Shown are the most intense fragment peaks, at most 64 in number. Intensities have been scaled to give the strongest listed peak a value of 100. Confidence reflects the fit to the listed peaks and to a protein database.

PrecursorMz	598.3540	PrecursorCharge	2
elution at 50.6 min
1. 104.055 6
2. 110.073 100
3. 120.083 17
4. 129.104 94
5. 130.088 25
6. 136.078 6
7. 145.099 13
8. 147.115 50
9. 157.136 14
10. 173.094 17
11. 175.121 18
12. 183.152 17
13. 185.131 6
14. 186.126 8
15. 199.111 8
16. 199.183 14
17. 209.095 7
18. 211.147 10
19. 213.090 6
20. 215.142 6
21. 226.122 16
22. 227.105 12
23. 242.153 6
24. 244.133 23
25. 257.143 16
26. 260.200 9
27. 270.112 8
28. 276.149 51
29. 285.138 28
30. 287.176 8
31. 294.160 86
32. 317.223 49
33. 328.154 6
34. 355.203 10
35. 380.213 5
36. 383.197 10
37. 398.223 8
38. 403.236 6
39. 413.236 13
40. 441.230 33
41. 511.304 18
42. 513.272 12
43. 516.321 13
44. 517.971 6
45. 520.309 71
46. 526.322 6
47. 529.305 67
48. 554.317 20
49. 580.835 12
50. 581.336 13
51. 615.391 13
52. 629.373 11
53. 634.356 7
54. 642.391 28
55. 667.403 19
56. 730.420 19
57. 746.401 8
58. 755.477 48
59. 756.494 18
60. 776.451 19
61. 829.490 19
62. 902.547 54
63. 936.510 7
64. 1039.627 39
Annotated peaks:
| m/z | ion |
|---|---|
| 147.12 | y(1) +K |
| 260.20 | y(2) +I |
| 317.22 | y(3) +G |
| 529.31 | y(5) +PN(deam) |
| 642.39 | y(6) +L |
| 755.48 | y(7) +I |
| 902.55 | y(8) +F |
| 520.31 | y(9)^2+ +H |
| 294.16 | b(3) +GVH |
| 441.23 | b(4) +F |
| 554.32 | b(5) +I |
| 667.40 | b(6) +L |
| 936.51 | b(9) +PN(deam)G |
| 130.09 | y(1)-NH3 |
| 276.15 | b(3)-H2O |
| 129.10 | a(2) |
| 413.24 | a(4) |
| 526.32 | a(5) |
| 183.15 | internal LP-CO |
| 211.15 | internal LP |
| 213.09 | internal PN(deam) |
| 257.14 | internal HF-CO |
| 270.11 | internal PN(deam)G |
| 285.14 | internal HF |
| 383.20 | internal LPN(deam)G |
| 398.22 | internal HFI |
| 110.07 | H immonium |
| 120.08 | F immonium |
Hits:
1. GVHFILPN(deam)GIK	99%
Calculated mass: 1194.6761 Da
Error: +14.5 ppm
Share of listed intensity explained: 68%
Backbone bonds with an ion: 8 of 10
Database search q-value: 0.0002
Source protein: Mannose-6-phosphate isomerase (manA, A0AAW8R8Z0)
Location: 290-300
Species: Carnobacterium divergens
Residues whose order the peaks leave open: G1-V2, P7-N8

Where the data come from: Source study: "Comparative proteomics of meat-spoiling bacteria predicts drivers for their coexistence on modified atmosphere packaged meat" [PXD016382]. Digestion enzyme: trypsin. Precursors were fragmented using HCD; instrument: Q Exactive HF-X.